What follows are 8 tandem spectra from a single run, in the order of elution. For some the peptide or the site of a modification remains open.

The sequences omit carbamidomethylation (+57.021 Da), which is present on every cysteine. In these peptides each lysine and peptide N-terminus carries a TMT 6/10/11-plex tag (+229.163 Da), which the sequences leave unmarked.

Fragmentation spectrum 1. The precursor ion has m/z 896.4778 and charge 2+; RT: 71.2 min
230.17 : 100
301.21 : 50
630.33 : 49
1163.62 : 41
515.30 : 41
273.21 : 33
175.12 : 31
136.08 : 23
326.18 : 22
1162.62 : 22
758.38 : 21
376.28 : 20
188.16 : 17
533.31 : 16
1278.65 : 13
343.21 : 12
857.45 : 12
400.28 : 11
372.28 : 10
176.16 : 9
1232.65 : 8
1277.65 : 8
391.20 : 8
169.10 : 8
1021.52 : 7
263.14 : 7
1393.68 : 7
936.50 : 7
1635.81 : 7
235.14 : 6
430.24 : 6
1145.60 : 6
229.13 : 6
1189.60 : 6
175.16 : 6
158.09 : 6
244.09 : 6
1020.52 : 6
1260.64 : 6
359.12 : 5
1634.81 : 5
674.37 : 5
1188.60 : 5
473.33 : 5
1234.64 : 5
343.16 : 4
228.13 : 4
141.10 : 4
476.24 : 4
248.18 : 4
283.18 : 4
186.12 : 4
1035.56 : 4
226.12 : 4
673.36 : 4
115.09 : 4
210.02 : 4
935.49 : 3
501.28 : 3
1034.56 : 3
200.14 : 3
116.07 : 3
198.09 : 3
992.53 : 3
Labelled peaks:
| m/z | ion |
|---|---|
| 175.12 | y1 |
| 343.21 | y3 |
| 430.24 | y4 |
| 501.28 | y5 |
| 673.36 | y7 |
| 935.49 | y9 |
| 1034.56 | y10 |
| 1162.62 | y11 |
| 1277.65 | y12 |
| 301.21 | b1 |
| 400.28 | b2 |
| 515.30 | b3 |
| 630.33 | b4 |
| 758.38 | b5 |
| 857.45 | b6 |
| 1020.52 | b7 |
| 158.09 | y1-NH3 |
| 229.13 | y2-NH3 |
| 326.18 | y3-NH3 |
| 1145.60 | y11-NH3 |
| 273.21 | a1 |
| 372.28 | a2 |
| 141.10 | internal-PA-CO |
| 169.10 | internal-PA |
| 200.14 | internal-QV-CO |
| 228.13 | internal-QV |
| 235.14 | internal-VY-CO |
| 244.09 | internal-N(deam)Q |
| 263.14 | internal-VY |
| 343.16 | internal-N(deam)QV |
| 359.12 | internal-DN(deam)Q |
| 391.20 | internal-QVY |
| 136.08 | Y immonium |
| 230.17 | intact tag |
| 1021.52 | b7 iso1 |
| 1035.56 | y10 iso1 |
| 1278.65 | y12 iso1 |
Assignment: AVDN(deam)QVYVATASPAR
P(correct): 99%
PTMs: deamidation on N4 | Calculated mass: 1790.9366 Da | Mass error: +2.5 ppm | Backbone bonds with an ion: 12 of 14

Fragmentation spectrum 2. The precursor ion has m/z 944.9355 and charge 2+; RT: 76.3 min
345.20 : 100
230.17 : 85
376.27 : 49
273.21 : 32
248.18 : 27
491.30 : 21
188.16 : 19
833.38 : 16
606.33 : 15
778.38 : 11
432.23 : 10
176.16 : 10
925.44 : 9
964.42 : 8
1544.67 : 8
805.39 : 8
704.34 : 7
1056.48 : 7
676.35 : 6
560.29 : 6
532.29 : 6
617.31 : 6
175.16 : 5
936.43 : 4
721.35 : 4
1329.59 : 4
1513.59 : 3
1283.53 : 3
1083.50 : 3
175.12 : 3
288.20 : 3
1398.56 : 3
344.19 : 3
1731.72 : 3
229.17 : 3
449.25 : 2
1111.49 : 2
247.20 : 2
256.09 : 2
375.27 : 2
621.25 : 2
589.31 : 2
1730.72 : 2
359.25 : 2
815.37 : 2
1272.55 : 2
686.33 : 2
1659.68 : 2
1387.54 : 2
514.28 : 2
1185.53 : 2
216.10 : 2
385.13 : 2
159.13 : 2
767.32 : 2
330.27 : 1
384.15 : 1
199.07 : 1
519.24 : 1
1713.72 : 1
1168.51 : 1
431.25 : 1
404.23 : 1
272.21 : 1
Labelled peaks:
| m/z | ion |
|---|---|
| 376.27 | y1 |
| 491.30 | y2 |
| 606.33 | y3 |
| 721.35 | y4 |
| 778.38 | y5 |
| 925.44 | y6 |
| 1056.48 | y7 |
| 1185.53 | y8 |
| 1272.55 | y9 |
| 1329.59 | y10 |
| 1544.67 | y12 |
| 345.20 | b1 |
| 432.23 | b2 |
| 560.29 | b3 |
| 617.31 | b4 |
| 704.34 | b5 |
| 833.38 | b6 |
| 964.42 | b7 |
| 1111.49 | b8 |
| 1168.51 | b9 |
| 1283.53 | b10 |
| 1398.56 | b11 |
| 1513.59 | b12 |
| 359.25 | y1-NH3 |
| 686.33 | b5-H2O |
| 815.37 | b6-H2O |
| 404.23 | a2 |
| 532.29 | a3 |
| 589.31 | a4 |
| 676.35 | a5 |
| 805.39 | a6 |
| 1083.50 | a8 |
| 936.43 | prec-NH3^2 |
| 216.10 | internal-SQ |
| 230.17 | intact tag |
Assignment: N(deam)SQGSEMFGDDDK
P(correct): 99%
PTMs: deamidation on N1 | Calculated mass: 1887.8562 Da | Mass error: +0.1 ppm | Backbone bonds with an ion: 12 of 12

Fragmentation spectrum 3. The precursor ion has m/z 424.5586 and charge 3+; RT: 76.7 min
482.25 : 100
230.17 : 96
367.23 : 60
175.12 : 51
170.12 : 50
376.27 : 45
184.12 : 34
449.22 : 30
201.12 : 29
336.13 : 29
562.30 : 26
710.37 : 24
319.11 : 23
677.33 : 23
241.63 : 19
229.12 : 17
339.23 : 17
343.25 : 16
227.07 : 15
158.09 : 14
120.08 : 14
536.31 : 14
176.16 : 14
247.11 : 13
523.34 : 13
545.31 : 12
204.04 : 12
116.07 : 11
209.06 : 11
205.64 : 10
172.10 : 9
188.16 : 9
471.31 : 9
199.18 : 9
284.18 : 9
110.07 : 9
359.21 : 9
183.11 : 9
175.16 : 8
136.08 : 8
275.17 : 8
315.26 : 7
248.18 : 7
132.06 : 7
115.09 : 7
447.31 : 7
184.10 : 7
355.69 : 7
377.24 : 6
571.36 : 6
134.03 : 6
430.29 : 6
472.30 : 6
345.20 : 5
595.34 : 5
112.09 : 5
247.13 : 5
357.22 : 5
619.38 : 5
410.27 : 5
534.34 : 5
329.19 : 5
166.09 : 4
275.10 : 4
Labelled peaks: -
Assignment: not identified

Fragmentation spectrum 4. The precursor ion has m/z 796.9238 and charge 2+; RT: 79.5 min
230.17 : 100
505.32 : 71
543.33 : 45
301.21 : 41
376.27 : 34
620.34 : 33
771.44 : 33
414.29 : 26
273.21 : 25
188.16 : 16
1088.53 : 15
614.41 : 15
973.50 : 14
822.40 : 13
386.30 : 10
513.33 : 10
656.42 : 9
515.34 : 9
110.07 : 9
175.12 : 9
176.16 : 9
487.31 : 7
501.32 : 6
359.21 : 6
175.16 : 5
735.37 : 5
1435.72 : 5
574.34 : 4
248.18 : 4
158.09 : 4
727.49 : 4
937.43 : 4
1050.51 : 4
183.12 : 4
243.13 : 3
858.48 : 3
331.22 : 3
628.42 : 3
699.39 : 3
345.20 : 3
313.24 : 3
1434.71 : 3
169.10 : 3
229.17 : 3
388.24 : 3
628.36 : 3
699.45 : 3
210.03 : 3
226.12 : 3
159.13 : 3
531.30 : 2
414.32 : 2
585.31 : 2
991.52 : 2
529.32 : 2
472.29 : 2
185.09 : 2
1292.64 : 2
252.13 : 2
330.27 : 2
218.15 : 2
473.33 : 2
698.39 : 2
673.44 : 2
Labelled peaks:
| m/z | ion |
|---|---|
| 376.27 | y1 |
| 505.32 | y2 |
| 620.34 | y3 |
| 735.37 | y4 |
| 822.40 | y5 |
| 937.43 | y6 |
| 1050.51 | y7 |
| 1292.64 | y9 |
| 301.21 | b1 |
| 414.29 | b2 |
| 543.33 | b3 |
| 656.42 | b4 |
| 771.44 | b5 |
| 858.48 | b6 |
| 973.50 | b7 |
| 1088.53 | b8 |
| 487.31 | y2-H2O |
| 273.21 | a1 |
| 386.30 | a2 |
| 515.34 | a3 |
| 628.42 | a4 |
| 243.13 | internal-LE |
| 230.17 | intact tag |
Assignment: ALELDSN(deam)N(deam)EK
P(correct): 99%
PTMs: deamidation on N7 and deamidation on N8 | Calculated mass: 1591.8347 Da | Mass error: -1.0 ppm | Backbone bonds with an ion: 9 of 9

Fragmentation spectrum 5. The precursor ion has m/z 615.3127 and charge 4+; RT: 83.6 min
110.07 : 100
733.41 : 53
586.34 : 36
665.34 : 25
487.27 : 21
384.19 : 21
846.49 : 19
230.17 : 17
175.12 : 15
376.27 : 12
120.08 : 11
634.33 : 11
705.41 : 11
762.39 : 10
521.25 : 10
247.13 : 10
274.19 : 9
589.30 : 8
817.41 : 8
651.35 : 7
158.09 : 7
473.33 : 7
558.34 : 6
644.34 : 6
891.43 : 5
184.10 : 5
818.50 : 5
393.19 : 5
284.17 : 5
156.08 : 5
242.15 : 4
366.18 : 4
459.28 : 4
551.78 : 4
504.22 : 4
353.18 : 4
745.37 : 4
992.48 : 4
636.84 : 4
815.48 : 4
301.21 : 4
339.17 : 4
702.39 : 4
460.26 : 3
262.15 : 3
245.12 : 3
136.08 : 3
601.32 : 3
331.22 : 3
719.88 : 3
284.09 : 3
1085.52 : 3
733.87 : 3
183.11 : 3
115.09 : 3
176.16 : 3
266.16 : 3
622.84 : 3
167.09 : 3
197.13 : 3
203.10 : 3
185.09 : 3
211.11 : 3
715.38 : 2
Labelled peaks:
| m/z | ion |
|---|---|
| 175.12 | y1 |
| 262.15 | y2 |
| 393.19 | y3 |
| 521.25 | y4 |
| 634.33 | y5 |
| 762.39 | y6 |
| 891.43 | y7 |
| 992.48 | y8 |
| 331.22 | b1 |
| 460.26 | b2 |
| 589.30 | b3 |
| 702.39 | b4 |
| 817.41 | b5 |
| 551.78 | b7^2 |
| 601.32 | b8^2 |
| 636.84 | b9^2 |
| 665.34 | b10^2 |
| 733.87 | b11^2 |
| 158.09 | y1-NH3 |
| 245.12 | y2-NH3 |
| 504.22 | y4-NH3 |
| 745.37 | y6-NH3 |
| 1085.52 | b7-NH3 |
| 242.15 | internal-QL |
| 110.07 | H immonium |
| 230.17 | intact tag |
Assignment: TEELN(deam)REVAGHTEQLQMSR
P(correct): 99%
PTMs: deamidation on N5 | Calculated mass: 2457.2121 Da | Mass error: +3.9 ppm | Backbone bonds with an ion: 17 of 18

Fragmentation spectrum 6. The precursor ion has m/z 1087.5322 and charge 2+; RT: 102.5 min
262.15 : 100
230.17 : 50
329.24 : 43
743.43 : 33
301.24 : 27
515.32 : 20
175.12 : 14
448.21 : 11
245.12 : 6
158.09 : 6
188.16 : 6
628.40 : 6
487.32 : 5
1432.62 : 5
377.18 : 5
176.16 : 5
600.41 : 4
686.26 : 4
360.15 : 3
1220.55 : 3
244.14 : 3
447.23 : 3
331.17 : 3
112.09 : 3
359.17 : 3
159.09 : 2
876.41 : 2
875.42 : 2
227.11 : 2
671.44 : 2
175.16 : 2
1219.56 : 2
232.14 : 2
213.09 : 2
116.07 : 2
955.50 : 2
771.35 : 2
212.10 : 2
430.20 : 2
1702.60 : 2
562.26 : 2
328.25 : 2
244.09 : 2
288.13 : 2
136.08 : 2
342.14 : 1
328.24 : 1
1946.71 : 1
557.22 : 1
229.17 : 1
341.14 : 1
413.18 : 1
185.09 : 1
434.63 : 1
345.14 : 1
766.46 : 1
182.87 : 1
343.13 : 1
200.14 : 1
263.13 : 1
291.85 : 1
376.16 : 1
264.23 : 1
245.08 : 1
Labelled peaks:
| m/z | ion |
|---|---|
| 175.12 | y1 |
| 262.15 | y2 |
| 377.18 | y3 |
| 448.21 | y4 |
| 562.26 | y5 |
| 875.42 | y8 |
| 1219.56 | y11 |
| 329.24 | b1 |
| 515.32 | b2 |
| 628.40 | b3 |
| 743.43 | b4 |
| 955.50 | b6 |
| 158.09 | y1-NH3 |
| 244.14 | y2-H2O |
| 245.12 | y2-NH3 |
| 359.17 | y3-H2O |
| 360.15 | y3-NH3 |
| 430.20 | y4-H2O |
| 301.24 | a1 |
| 487.32 | a2 |
| 600.41 | a3 |
| 185.09 | internal-DP-CO |
| 213.09 | internal-DP |
| 244.09 | internal-NE |
| 245.08 | internal-N(deam)E |
| 345.14 | internal-ETN |
| 557.22 | internal-PN(deam)ETN |
| 686.26 | internal-PN(deam)ETNE |
| 112.09 | R-NH3 immonium |
| 159.09 | W immonium |
| 230.17 | intact tag |
| 1220.55 | y11 iso1 |
Assignment: VWLDPN(deam)ETNEIANAN(deam)SR
P(correct): 95%
PTMs: deamidation on N6 and deamidation on N15 | Calculated mass: 2173.0490 Da | Mass error: +0.4 ppm | Backbone bonds with an ion: 11 of 16

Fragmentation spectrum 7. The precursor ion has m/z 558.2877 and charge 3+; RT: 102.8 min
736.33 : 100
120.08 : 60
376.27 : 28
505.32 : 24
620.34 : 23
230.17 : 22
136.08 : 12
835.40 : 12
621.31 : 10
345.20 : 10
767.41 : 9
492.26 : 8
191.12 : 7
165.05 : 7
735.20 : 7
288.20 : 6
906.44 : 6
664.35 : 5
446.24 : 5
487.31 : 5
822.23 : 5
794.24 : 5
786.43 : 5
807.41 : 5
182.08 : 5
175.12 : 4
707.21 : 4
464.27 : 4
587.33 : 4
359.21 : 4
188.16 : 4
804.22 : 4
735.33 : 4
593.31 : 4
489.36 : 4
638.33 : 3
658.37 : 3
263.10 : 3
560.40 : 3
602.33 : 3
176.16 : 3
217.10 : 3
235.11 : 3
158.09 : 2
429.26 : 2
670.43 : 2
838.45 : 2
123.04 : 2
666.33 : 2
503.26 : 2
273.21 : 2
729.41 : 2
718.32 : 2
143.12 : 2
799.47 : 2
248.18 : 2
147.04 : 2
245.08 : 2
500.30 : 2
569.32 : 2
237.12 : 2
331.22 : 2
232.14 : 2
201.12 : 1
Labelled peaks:
| m/z | ion |
|---|---|
| 376.27 | y1 |
| 505.32 | y2 |
| 620.34 | y3 |
| 767.41 | y4 |
| 838.45 | y5 |
| 345.20 | b1 |
| 492.26 | b2 |
| 621.31 | b3 |
| 736.33 | b4 |
| 835.40 | b5 |
| 906.44 | b6 |
| 487.31 | y2-H2O |
| 602.33 | y3-H2O |
| 718.32 | b4-H2O |
| 464.27 | a2 |
| 593.31 | a3 |
| 807.41 | a5 |
| 235.11 | internal-FD-CO |
| 245.08 | internal-ED |
| 263.10 | internal-FD |
| 120.08 | F immonium |
| 230.17 | intact tag |
Assignment: N(deam)FEDVAFDEK
P(correct): 99%
PTMs: deamidation on N1 | Calculated mass: 1671.8398 Da | Mass error: +0.9 ppm | Backbone bonds with an ion: 9 of 9

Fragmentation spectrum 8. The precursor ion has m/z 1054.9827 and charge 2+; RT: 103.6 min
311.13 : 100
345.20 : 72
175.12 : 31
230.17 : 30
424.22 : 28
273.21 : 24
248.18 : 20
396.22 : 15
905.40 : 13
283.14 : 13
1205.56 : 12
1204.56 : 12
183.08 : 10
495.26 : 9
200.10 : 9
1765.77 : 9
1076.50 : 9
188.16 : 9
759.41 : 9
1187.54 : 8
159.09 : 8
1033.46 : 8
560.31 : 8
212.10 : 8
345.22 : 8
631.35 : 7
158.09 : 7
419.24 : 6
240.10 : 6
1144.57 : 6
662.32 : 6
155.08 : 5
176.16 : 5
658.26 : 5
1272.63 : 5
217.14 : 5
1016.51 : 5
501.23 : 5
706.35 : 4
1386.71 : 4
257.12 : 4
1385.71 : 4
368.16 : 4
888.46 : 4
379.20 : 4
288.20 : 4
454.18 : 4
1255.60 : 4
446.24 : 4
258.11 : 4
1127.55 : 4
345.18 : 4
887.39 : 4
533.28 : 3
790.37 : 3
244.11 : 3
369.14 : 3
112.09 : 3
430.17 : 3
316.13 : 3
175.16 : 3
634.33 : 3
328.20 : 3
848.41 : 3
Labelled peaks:
| m/z | ion |
|---|---|
| 175.12 | y1 |
| 288.20 | y2 |
| 419.24 | y3 |
| 848.41 | y7 |
| 1076.50 | y9 |
| 1204.56 | y10 |
| 345.20 | b1 |
| 446.24 | b2 |
| 533.28 | b3 |
| 662.32 | b4 |
| 790.37 | b5 |
| 905.40 | b6 |
| 1033.46 | b7 |
| 158.09 | y1-NH3 |
| 1187.54 | y10-NH3 |
| 887.39 | b6-H2O |
| 634.33 | a4 |
| 430.17 | internal-GGWE |
| 658.26 | internal-PMGGWE |
| 112.09 | R-NH3 immonium |
| 159.09 | W immonium |
| 230.17 | intact tag |
| 1205.56 | y10 iso1 |
Assignment: N(deam)TSEQDQPMGGWEMIR
P(correct): 99%
PTMs: deamidation on N1 | Calculated mass: 2107.9506 Da | Mass error: +0.1 ppm | Backbone bonds with an ion: 11 of 15

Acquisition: The origin of the sample is Homo sapiens. Sample details: strain: KKU-213; material: biliary tract cancer cells; extract: whole proteome. Peptides were generated by digestion with trypsin. Mass spectrometer used: Q Exactive.